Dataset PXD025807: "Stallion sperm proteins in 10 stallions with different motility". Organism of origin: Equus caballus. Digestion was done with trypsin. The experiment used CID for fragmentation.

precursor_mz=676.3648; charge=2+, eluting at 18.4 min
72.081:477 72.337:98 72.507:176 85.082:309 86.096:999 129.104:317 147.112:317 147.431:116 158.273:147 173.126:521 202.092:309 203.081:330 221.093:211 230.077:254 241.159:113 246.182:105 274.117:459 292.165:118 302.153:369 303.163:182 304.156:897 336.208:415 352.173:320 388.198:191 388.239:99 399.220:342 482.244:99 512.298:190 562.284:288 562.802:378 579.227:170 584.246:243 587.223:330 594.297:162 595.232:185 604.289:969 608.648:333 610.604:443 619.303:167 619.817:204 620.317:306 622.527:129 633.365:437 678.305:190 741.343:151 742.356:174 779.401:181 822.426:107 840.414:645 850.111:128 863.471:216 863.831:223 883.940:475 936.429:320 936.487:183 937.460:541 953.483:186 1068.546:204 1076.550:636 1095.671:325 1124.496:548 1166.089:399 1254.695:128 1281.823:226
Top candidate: IGIDLVHDNVEK [99%]
Error: +0.5 ppm
Backbone bonds with an ion: 9 of 11
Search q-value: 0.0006
Protein match: Tektin (TEKT5, F6V3B0)
Observed mass: 1350.715 Da
Residues whose order the peaks leave open: G2-I3, N9-V10
Fragment ions: 147.11 y1, 604.29 y5, 741.34 y6, 840.41 y7, 953.48 y8, 1068.55 y9, 619.82 y11++, 399.22 b4, 512.30 b5, 863.47 b8, 1076.55 b10, 822.43 y7-H2O, 936.49 y8-NH3, 594.30 b11-H2O++, 72.08 imm. V, 86.10 imm. L/I, 620.32 y11++ isotope